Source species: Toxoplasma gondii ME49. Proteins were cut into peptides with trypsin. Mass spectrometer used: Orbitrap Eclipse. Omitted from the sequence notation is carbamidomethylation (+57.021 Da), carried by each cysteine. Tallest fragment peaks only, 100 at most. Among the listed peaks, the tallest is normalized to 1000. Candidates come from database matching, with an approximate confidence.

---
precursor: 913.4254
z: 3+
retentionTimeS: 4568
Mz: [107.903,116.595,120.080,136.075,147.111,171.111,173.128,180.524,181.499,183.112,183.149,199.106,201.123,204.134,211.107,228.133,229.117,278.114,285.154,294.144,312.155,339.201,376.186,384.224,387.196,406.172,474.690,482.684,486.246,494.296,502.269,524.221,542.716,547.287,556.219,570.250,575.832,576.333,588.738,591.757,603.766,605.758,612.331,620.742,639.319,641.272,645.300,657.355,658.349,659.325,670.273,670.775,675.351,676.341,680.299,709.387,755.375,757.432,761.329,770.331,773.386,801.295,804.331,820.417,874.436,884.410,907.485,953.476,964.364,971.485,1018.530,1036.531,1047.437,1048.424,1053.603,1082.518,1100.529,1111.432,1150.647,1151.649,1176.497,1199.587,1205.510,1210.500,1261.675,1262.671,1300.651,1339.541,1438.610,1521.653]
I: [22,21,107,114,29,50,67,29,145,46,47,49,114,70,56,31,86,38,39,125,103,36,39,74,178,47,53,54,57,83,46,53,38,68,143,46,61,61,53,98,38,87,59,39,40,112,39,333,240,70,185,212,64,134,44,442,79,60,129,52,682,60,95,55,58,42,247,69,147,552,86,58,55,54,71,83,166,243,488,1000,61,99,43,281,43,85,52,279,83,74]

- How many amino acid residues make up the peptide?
  23 residues in total.

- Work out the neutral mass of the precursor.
  By the relation M = (m/z − 1.00728) × 3, M is 2737.254 Da.

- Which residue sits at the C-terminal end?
  Lysine [K].

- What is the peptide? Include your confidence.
  YPNHEYCFVEVTVEPTPPM[+15.9949]VEGK
Estimated confidence: 0.99

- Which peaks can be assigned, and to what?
  y1 147.111
y2 204.134
y7 773.386
y7²⁺ 387.196
y8 874.436
y9 971.485
y9²⁺ 486.246
y10 1100.529
y11 1199.587
y12 1300.651
b5 641.272
b6 804.331
b7 964.364
b7²⁺ 482.684
b8 1111.432
b8²⁺ 556.219
b9 1210.500
b9²⁺ 605.758
b10 1339.541
b10²⁺ 670.273
b11 1438.610
b12²⁺ 770.331
y6-CH4SO 612.331
y7-CH4SO 709.387
y7-H2O 755.375
y9-CH4SO 907.485
y9-H2O 953.476
y10-CH4SO 1036.531
y10-H2O 1082.518
b12-H2O 1521.653
b12-H2O²⁺ 761.329
internal PT-CO 171.111
internal VT-CO 173.128
internal VT-H2O 183.112
internal PT 199.106
internal VT 201.123
internal VE-H2O 211.107
internal VE 229.117
internal FVE 376.186
internal PTPPM[+15.9949]V 639.319
internal PNHEYC 801.295
imm F 120.080
imm Y 136.075
b10²⁺+i 670.775

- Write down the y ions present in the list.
  y1, y2, y7, y8, y9, y10, y11 and y12.